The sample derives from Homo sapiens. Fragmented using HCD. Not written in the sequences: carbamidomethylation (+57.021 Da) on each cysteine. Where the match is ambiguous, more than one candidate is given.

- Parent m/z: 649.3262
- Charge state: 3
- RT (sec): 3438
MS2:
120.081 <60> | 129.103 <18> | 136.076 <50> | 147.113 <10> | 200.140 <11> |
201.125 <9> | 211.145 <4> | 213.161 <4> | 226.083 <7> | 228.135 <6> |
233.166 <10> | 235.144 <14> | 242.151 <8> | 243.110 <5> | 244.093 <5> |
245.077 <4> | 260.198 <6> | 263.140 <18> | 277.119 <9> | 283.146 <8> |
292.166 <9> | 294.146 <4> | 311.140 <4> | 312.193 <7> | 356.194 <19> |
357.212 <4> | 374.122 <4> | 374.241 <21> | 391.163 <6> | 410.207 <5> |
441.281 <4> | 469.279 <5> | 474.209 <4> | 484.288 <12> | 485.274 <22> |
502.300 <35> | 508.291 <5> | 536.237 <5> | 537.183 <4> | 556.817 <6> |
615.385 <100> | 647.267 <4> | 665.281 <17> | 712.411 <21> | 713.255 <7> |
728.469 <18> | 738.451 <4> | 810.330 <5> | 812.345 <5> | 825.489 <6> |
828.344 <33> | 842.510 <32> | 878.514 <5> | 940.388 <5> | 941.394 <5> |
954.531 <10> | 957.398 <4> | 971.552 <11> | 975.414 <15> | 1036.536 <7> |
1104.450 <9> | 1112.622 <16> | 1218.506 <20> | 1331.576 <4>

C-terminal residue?
That is lysine (K).

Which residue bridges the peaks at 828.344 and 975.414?
Taking the difference yields 147.070, in agreement with phenylalanine (F), residue mass 147.068.

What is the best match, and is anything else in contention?
YKEDEYFENIIQNLK
Match probability: 0.99

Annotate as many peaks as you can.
{"y5": 615.385, "immonium F": 120.081, "immonium Y": 136.076, "y4": 502.300, "b6": 828.344, "y7": 842.510, "y4-NH3": 485.274, "y3": 374.241, "b9": 1218.506, "internal IQN": 356.194, "y6": 728.469, "y1-H2O": 129.103, "b5": 665.281, "b7": 975.414, "y4-H2O": 484.288, "internal NI-CO": 200.140, "y8": 971.552, "y8-NH3": 954.531, "y1": 147.113, "b8": 1104.450, "internal FE": 277.119, "b2": 292.166, "internal IQ": 242.151, "internal YF-CO": 283.146, "internal EN-H2O": 226.083, "y7-NH3": 825.489, "internal FEN": 391.163, "internal NI": 228.135, "y2": 260.198, "internal QN": 243.110, "internal EN": 244.093, "b4": 536.237, "b6-H2O": 810.330, "internal NIIQ": 469.279, "internal EDEY": 537.183, "b7-H2O": 957.398, "y3-NH3": 357.212, "b10": 1331.576, "internal ED": 245.077, "internal EDE": 374.122, "internal YF": 311.140, "b5-H2O": 647.267}

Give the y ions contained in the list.
y1, y2, y3, y4, y5, y6, y7 and y8.